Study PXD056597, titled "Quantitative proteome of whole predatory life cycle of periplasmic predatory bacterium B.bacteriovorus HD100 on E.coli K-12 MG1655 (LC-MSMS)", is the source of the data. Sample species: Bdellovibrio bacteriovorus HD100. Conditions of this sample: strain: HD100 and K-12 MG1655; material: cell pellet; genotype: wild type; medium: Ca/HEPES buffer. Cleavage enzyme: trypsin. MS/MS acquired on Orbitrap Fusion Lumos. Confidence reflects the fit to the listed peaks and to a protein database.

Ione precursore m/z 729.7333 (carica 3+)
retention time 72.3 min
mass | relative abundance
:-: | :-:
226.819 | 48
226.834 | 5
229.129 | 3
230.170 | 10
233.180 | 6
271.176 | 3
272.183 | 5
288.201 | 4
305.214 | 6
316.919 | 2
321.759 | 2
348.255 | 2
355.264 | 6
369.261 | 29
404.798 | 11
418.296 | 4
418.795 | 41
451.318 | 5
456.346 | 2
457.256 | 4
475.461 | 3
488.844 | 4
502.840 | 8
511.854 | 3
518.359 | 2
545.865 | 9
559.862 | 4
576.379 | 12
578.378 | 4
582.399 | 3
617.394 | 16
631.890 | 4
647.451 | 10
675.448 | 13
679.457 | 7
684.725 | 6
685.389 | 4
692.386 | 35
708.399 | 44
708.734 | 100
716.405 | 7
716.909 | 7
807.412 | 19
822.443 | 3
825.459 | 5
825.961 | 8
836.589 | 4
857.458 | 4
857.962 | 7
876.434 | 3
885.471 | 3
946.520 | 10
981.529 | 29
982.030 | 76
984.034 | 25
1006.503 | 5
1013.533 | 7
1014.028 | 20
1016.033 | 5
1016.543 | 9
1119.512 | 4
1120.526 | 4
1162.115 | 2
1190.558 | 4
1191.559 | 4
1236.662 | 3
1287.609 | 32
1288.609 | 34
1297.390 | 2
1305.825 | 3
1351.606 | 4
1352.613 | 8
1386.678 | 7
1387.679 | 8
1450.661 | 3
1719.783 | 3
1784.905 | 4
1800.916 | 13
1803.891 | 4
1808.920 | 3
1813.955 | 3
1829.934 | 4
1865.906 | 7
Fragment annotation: 288.20 y(2), 692.39 y(5), 807.41 y(6), 1351.61 y(11), 369.26 b(1) 2+, 836.59 b(2), 418.80 b(2) 2+, 502.84 b(4) 2+, 559.86 b(5) 2+, 857.46 b(10) 2+, 271.18 y(2)-NH3, 457.26 y(3)-NH3, 229.13 y(3)-NH3 2+, 1119.51 y(9)-CH4SO, 1190.56 y(10)-CH4SO, 1287.61 y(11)-CH4SO, 1386.68 y(12)-CH4SO, 708.40 precursor-CH4SO 3+, 305.21 whole tag, 708.73 precursor-CH4SO 3+ 13C, 857.96 b(10) 2+ 13C, 1120.53 y(9)-CH4SO 13C, 1191.56 y(10)-CH4SO 13C, 1288.61 y(11)-CH4SO 13C, 1387.68 y(12)-CH4SO 13C
Best hit: (tmtpro)-K(tmtpro)VPANM(ox)DDFAWLR (near certain)
Theoretical neutral mass: 2186.1803 Da
Explained intensity: 46%
Bond coverage: 8 of 12
Protein: Signal peptidase I (lepB, Q6MPK1)
Protein positions: 130-142
Organism: Bdellovibrio bacteriovorus
Neutral mass: 2186.178 Da